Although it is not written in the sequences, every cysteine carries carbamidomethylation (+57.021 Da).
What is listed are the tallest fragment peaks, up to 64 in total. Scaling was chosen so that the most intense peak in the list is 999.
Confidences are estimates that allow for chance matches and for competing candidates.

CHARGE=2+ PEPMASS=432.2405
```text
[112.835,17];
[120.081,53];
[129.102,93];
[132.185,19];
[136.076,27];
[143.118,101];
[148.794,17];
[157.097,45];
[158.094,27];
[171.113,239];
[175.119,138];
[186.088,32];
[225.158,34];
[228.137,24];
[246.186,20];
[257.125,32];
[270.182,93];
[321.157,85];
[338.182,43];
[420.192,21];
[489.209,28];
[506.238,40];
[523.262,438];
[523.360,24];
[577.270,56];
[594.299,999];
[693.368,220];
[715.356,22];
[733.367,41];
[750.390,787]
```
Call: LGVAGQYR
How sure: firm
Chemical formula: C38H62N12O11; Mass error: +0.4 ppm; Cleavages seen: 6 of 7; Order taken from the database: G5-Q6
Assigned peaks:
  129.102 internal-GV-CO
  136.076 Imm-Y
  143.118 a2
  157.097 internal-GV
  158.094 y1-NH3
  171.113 b2
  175.119 y1
  186.088 internal-GQ
  228.137 internal-GVA
  257.125 internal-AGQ
  270.182 b3
  321.157 y2-NH3
  338.182 y2
  506.238 y4-NH3
  523.262 y4
  577.270 y5-NH3
  594.299 y5
  693.368 y6
  733.367 y7-NH3
  750.390 y7

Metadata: The biological material was derived from Oryctolagus cuniculus. Sample conditions: material: brain-derived extracellular vesicles. The digesting enzyme was trypsin. Acquisition instrument: Orbitrap Exploris 240.